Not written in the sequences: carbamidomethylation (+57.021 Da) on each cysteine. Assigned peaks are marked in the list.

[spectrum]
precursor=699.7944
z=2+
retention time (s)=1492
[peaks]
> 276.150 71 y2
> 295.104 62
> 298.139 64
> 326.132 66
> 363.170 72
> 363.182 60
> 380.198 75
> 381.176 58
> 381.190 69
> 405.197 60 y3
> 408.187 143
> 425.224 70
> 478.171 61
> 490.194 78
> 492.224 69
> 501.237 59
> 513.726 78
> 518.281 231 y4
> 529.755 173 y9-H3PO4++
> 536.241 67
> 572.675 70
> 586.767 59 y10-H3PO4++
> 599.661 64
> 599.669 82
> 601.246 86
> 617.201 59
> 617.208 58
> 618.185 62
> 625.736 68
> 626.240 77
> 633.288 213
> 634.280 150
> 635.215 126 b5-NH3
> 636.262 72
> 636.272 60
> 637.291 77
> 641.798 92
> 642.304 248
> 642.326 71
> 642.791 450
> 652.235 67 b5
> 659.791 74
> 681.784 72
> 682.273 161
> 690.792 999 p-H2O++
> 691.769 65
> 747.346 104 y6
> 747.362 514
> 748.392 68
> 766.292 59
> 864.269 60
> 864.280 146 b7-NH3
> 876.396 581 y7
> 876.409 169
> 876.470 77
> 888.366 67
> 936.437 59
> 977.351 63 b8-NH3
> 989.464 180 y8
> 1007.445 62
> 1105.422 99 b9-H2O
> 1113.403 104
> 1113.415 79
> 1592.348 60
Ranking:
- QNS[+79.9663]IENDIEEK (prob. 99%)
Modified residues: phosphorylation on S3
Chemical formula: C53H88N15O27P
Calculated monoisotopic mass: 1397.5712 Da
Mass error: +2.2 ppm
Share of listed intensity explained: 37%
Cleavages seen: 6 of 10
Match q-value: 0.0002
Species: Homo sapiens
Neutral mass: 1397.574 Da
Residues the ladder does not order: Q1-S3, N6-D7, E10-K11

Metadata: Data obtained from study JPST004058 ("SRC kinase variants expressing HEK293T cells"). The biological source of the sample is Homo sapiens. Experimental condition: strain: HEK293T; material: cell lysate; extract: TiO2 phosphopeptide enrichment. enzyme=trypsin.